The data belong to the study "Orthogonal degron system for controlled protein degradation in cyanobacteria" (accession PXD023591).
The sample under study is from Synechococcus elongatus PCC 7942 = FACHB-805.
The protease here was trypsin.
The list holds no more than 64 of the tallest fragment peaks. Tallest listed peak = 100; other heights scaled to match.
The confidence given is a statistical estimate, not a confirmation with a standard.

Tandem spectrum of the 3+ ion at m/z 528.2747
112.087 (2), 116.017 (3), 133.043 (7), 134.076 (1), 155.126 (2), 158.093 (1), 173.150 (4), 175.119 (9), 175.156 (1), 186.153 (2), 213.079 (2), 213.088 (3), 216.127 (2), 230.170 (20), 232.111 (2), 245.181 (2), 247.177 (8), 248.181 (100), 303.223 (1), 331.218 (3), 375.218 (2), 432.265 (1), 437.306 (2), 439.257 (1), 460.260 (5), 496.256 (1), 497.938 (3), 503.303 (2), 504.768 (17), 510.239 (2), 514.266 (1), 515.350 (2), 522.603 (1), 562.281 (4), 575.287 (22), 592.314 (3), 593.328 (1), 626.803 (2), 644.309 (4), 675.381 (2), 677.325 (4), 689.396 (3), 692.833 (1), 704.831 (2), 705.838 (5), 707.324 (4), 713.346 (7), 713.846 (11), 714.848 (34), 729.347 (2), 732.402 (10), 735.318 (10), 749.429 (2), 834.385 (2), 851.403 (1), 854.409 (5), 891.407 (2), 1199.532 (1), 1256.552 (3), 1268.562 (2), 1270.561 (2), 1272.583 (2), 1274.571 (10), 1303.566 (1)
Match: (tmt)-TEDC(cam)VGC(cam)K(tmt)R
Confidence in the match: 99%
Modified residues: a TMT 6/10/11-plex tag on the N-terminus, carbamidomethylation on C4, carbamidomethylation on C7 and a TMT 6/10/11-plex tag on K8 | Molecular formula: C58[13C]8H113N17[15N]2O21S2 | Calculated mass: 1581.8009 Da | Precursor mass error: +0.9 ppm | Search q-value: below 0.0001 | Protein: Photosystem I iron-sulfur center (psaC, Q31QV2) | Position in protein: 45-53 | Protein's organism: Synechococcus elongatus | Precursor neutral mass: 1581.802 Da
Peaks accounted for:
175.119	y1
749.429	y4
375.218	y4²⁺
504.768	y6²⁺
562.281	y7²⁺
626.803	y8²⁺
331.218	b1
460.260	b2
575.287	b3
735.318	b4
834.385	b5
891.407	b6
158.093	y1-NH3
515.350	y2-NH3
675.381	y3-NH3
732.402	y4-NH3
496.256	y6-NH3²⁺
303.223	a1
432.265	a2
707.324	a4
522.603	prec-NH3³⁺
112.087	immonium R-NH3
133.043	immonium C(cam)
230.170	whole tag